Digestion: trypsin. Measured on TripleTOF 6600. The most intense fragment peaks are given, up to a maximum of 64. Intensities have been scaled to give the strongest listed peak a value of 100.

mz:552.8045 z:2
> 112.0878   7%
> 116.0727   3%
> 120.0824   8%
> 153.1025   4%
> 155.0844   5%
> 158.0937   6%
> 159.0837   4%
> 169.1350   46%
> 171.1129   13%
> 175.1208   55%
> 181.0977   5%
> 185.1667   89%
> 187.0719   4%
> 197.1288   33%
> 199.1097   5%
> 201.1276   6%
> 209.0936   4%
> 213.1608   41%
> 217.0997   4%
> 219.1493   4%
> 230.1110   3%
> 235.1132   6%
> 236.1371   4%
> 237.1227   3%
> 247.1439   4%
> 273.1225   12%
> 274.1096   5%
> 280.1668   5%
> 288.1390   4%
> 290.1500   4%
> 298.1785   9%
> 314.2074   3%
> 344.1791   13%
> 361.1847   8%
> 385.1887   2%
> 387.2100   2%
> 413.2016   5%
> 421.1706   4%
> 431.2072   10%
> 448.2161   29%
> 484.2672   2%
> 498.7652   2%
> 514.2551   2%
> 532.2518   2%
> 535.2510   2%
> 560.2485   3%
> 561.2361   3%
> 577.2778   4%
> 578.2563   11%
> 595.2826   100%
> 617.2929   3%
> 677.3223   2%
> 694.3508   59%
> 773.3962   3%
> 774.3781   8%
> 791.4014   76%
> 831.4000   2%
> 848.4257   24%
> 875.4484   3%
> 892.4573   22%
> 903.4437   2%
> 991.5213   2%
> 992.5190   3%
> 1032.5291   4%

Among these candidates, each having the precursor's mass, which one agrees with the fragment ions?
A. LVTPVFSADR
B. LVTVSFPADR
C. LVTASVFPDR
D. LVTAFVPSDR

Answer: A

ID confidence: 0.99
Peak assignments:
mz,ion
175.1208,y1
290.1500,y2
361.1847,y3
448.2161,y4
595.2826,y5
694.3508,y6
791.4014,y7
892.4573,y8
991.5213,y9
213.1608,b2
314.2074,b3
158.0937,y1-NH3
273.1225,y2-NH3
577.2778,y5-H2O
578.2563,y5-NH3
677.3223,y6-NH3
773.3962,y7-H2O
774.3781,y7-NH3
185.1667,a2
169.1350,int PV-CO
171.1129,int TP-CO
181.0977,int TP-H2O
187.0719,int AD
197.1288,int PV
199.1097,int TP
219.1493,int VF-CO
247.1439,int VF
280.1668,int VTP-H2O
298.1785,int VTP
421.1706,int FSAD
617.2929,int PVFSAD
112.0878,imm R-NH3
120.0824,imm F
992.5190,y9 isotope